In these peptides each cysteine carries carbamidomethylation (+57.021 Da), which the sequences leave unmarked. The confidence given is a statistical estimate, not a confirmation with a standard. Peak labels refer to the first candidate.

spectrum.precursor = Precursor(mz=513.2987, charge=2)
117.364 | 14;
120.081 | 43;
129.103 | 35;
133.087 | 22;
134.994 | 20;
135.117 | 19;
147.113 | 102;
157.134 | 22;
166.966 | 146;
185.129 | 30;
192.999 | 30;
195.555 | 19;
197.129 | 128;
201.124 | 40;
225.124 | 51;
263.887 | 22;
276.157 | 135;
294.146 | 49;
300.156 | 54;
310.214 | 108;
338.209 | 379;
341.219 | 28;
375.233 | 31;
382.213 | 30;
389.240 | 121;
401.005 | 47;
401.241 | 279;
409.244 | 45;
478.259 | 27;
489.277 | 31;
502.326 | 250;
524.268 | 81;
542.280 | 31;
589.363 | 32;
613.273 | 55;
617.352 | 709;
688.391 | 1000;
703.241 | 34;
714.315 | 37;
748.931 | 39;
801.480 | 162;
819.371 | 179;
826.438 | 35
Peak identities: 147.113: y1+; 276.157: y2+; 389.240: y3+; 502.326: y4+; 617.352: y5+; 688.391: y6+; 801.480: y7+; 401.241: y7++; 225.124: b2+; 338.209: b3+; 409.244: b4+; 524.268: b5+; 129.103: y1-H2O+; 197.129: a2+; 310.214: a3+; 157.134: internal LA-CO; 185.129: internal LA; 300.156: internal LAD
Top candidate: (-17.03)-QLLADLIEK - 99%
Modified residues: cyclisation to pyroglutamate on the N-terminus; Organism: Homo sapiens; Order taken from the database: Q1-L2

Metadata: Organism(s): Homo sapiens. Peptides were generated by digestion with trypsin. Fragmentation = HCD.